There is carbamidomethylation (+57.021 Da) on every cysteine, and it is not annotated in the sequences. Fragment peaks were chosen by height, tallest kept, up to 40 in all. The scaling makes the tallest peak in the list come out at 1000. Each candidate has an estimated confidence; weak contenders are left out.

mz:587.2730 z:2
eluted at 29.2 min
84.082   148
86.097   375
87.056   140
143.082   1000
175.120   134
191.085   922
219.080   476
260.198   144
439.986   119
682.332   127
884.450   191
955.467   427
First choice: SMATTGYSDLK (90%)
Mods: none; Explained intensity: 67%; Backbone bonds with an ion: 4 of 10; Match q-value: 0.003; Order not shown by the fragments: S1-M2, G6-D9, L10-K11
Assignments: 84.08 Imm-K-NH3; 86.10 Imm-L/I; 191.09 a2; 219.08 b2; 260.20 y2; 682.33 y6; 884.45 y8; 955.47 y9

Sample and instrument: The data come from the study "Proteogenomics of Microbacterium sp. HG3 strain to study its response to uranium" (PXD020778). Sample organism: Microbacterium sp. Experimental condition: strain: HG3. Digestion: trypsin. Measurements were performed with Q Exactive HF as the instrument.